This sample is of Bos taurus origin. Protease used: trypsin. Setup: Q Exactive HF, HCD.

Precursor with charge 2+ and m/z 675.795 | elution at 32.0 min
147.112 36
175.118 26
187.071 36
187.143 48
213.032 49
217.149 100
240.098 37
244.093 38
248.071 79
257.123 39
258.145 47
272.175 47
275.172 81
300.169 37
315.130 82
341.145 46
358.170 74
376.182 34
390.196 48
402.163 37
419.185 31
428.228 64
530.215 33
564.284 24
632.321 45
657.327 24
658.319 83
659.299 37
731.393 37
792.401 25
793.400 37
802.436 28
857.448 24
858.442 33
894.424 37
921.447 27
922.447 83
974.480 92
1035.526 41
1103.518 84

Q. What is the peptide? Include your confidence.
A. SC(cam)EGDAVQEDLK
ID confidence: almost certain, 99%
Not ruled out: -

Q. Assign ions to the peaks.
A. 147.112 (y1+), 632.321 (y5+), 731.393 (y6+), 802.436 (y7+), 974.480 (y9+), 1103.518 (y10+), 248.071 (b2+), 244.093 (internal GDA)

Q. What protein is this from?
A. Capping protein regulator and myosin 1 linker 1 (CARMIL1, A0AAA9SUW9), residues 707 to 718.

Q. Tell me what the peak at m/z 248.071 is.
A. m/z 248.071 is identified as b2+, representing the first 2 residues (SC), charge 1+.

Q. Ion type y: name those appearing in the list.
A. y1, y5, y6, y7, y9 and y10.

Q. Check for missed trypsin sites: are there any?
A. None were missed.